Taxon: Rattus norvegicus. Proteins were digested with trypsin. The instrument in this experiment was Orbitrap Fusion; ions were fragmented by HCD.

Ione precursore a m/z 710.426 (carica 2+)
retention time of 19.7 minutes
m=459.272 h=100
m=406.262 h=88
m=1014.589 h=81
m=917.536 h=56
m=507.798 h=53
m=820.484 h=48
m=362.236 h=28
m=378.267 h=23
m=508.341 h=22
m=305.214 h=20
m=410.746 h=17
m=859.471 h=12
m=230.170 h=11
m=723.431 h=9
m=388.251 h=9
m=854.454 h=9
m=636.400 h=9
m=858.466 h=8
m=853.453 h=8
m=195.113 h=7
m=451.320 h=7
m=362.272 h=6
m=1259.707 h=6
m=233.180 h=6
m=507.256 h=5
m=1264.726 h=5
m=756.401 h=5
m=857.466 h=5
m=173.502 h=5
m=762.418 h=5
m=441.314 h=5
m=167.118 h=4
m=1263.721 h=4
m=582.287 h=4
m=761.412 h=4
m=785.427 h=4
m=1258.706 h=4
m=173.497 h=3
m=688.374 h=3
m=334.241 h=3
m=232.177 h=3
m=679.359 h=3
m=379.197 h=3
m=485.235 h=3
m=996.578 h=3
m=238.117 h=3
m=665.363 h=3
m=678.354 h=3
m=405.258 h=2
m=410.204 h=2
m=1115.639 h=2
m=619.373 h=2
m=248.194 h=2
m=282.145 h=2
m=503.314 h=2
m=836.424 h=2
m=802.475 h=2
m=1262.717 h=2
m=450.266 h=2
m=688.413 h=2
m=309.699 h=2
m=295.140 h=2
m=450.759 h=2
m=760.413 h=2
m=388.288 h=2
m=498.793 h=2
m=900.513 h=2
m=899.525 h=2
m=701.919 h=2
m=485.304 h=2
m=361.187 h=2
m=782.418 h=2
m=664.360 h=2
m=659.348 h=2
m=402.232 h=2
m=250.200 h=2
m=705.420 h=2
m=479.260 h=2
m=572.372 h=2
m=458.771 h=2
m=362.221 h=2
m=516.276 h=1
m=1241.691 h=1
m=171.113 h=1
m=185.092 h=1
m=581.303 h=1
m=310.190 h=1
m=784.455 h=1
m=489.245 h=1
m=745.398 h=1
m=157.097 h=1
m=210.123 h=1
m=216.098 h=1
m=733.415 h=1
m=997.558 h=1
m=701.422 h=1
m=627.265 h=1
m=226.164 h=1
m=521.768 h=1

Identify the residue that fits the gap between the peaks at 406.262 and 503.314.
A residue mass of 97.053, that of proline (P), matches the observed gap of 97.052.

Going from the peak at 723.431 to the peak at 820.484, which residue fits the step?
The residue mass of proline (P) is 97.053, which matches the gap of 97.053.

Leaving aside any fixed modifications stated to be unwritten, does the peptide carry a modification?
Yes - a TMTpro tag on the N-terminus and a TMTpro tag on K8.

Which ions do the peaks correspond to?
[(157.097, "internal PS-CO"), (167.118, "internal PP-CO"), (185.092, "internal PS"), (195.113, "internal PP"), (216.098, "internal SQ"), (282.145, "internal PPS"), (305.214, "cleaved tag"), (362.221, "y4²⁺"), (378.267, "a1"), (379.197, "internal PPPS"), (402.232, "y5-NH3²⁺"), (406.262, "b1"), (410.204, "internal PPSQ"), (410.746, "y5²⁺"), (450.266, "y6-H2O²⁺"), (450.759, "y6-NH3²⁺"), (451.320, "y1"), (459.272, "y6²⁺"), (485.304, "b2-H2O"), (498.793, "y7-H2O²⁺"), (503.314, "b2"), (507.256, "internal PPPSQ"), (507.798, "y7²⁺"), (508.341, "y2"), (572.372, "a3"), (619.373, "y3-NH3"), (636.400, "y3"), (701.422, "prec-H2O²⁺"), (701.919, "prec-NH3²⁺"), (705.420, "y4-H2O"), (723.431, "y4"), (784.455, "b5"), (802.475, "y5-H2O"), (820.484, "y5"), (899.525, "y6-H2O"), (900.513, "y6-NH3"), (917.536, "y6"), (996.578, "y7-H2O"), (997.558, "y7-NH3"), (1014.589, "y7")]

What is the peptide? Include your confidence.
(+304.21)-TPPPSQGK(+304.21)
Confidence in the match: very strong, 99%

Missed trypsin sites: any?
Missed sites: 0.

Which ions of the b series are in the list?
b1, b2 and b5.

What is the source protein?
Myelin basic protein (Mbp, P02688), residues 122 to 129.